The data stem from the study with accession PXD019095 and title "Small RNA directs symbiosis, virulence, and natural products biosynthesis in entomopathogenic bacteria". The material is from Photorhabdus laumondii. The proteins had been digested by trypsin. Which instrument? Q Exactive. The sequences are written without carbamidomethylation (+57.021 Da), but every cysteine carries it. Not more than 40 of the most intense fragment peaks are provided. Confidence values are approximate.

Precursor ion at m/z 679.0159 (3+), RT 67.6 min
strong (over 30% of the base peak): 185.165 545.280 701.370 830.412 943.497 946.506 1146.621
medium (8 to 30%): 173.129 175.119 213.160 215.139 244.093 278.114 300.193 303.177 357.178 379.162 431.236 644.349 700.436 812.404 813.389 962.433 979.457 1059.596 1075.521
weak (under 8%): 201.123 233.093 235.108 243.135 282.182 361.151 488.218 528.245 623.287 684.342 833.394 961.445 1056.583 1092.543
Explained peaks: 175.12 y1 +R; 303.18 y2 +Q; 431.24 y3 +Q; 545.28 y4 +N; 644.35 y5 +V; 701.37 y6 +G; 830.41 y7 +E; 943.50 y8 +I; 1056.58 y9 +L; 278.11 b2 +YN; 379.16 b3 +T; 623.29 b5 +LM; 979.46 b8 +LNE; 1092.54 b9 +L; 684.34 y6-NH3; 812.40 y7-H2O; 813.39 y7-NH3; 361.15 b3-H2O; 833.39 b7-NH3; 961.45 b8-H2O; 962.43 b8-NH3; 1075.52 b9-NH3; 215.14 internal TL; 243.14 internal EL; 244.09 internal NE; 357.18 internal LNE; 488.22 internal MLNE
What it could be:
1. YNTLMLNELIEGVNQQR (confidence 99%)
Intensity explained: 68% | Cleavages seen: 12 of 16 | Species: Photorhabdus laumondii
Likely interfering peptide: VLSLDMGALLAGAK/2 at m/z 679.89, with 213.16 b2; 300.19 b3; 700.44 y8; 946.51 y10; 1059.60 y11; 1146.62 y12